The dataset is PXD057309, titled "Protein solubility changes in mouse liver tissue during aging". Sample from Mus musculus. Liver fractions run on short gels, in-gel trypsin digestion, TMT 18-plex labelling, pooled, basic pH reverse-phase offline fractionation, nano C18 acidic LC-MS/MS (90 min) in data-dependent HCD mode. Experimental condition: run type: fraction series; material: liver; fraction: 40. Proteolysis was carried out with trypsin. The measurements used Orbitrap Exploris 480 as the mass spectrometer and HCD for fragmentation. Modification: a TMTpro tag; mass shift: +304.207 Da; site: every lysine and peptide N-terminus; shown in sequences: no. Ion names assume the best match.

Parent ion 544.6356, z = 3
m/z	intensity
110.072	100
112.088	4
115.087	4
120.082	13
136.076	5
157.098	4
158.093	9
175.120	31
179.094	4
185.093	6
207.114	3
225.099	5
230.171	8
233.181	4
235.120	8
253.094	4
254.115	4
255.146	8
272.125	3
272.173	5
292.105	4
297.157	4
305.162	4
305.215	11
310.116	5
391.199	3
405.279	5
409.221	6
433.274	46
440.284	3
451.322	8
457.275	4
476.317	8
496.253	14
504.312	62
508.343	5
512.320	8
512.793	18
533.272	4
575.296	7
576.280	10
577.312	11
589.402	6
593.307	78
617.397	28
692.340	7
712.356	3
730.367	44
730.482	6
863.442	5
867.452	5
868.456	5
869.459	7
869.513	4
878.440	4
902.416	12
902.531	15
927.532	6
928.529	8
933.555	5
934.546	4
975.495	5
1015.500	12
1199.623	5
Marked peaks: 175.120 [y1], 409.221 [y3], 496.253 [y4], 593.307 [y5], 297.157 [y5(2+)], 730.367 [y6], 902.416 [y8], 1015.500 [y9], 1199.623 [y11], 433.274 [b1], 504.312 [b2], 617.397 [b3], 730.482 [b4], 902.531 [b6], 158.093 [y1-17], 305.162 [y2-17], 575.296 [y5-18], 576.280 [y5-17], 712.356 [y6-18], 405.279 [a1], 476.317 [a2], 589.402 [a3], 157.098 [internal PS-28], 185.093 [internal PS], 225.099 [internal DH-28], 235.120 [internal HP], 253.094 [internal DH], 254.115 [internal PSS-18], 272.125 [internal PSS], 310.116 [internal GDH], 110.072 [imm(H)], 112.088 [imm(R-17)], 120.082 [imm(F)], 305.215 [tag ion]
Putative IDs:
1. QAILGDHPSSFR: near certain, 99%
Elemental formula: C66[13C]7H115N19[15N]2O21 | Monoisotopic mass: 1630.8752 Da | Precursor mass error: +6.0 ppm | Residues whose order the peaks leave open: G5-D6, S10-F11